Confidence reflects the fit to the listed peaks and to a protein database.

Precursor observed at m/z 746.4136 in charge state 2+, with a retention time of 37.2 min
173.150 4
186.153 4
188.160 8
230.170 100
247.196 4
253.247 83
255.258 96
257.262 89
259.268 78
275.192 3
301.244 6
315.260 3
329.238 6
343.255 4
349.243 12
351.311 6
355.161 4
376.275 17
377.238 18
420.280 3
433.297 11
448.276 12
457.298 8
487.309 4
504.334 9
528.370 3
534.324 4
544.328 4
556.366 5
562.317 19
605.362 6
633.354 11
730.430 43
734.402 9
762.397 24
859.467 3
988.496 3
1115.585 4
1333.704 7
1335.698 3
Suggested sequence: [+229.1629]-FANAEPEQK[+229.1629]
Conf.: confident
Modified residues: a TMT 6/10/11-plex tag on the N-terminus and a TMT 6/10/11-plex tag on K9 | Chemical formula: C61[13C]8H108N14[15N]2O20 | Share of listed intensity explained: 41% | From protein: Convicilin (cvc, Q9M3X6) | Location: 586-594 | Termini: one end was not made by the enzyme
What each peak is:
- 230.170: whole tag
- 730.430: y4
- 762.397: b5
- 562.317: b3
- 377.238: b1
- 376.275: y1
- 349.243: a1
- 448.276: b2
- 633.354: b4
- 504.334: y2
- 734.402: a5
- 605.362: a4
- 487.309: y2-NH3
- 355.161: internal-PEQ
- 534.324: a3
- 1115.585: y8
- 988.496: b7
- 420.280: a2

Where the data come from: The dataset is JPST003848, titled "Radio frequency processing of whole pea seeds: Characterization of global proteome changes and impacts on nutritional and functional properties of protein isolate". The sample material stems from Lathyrus oleraceus subsp. oleraceus. Sample conditions: material: seed protein isolate. The digest was prepared with trypsin. Mass spectrometer: Q Exactive.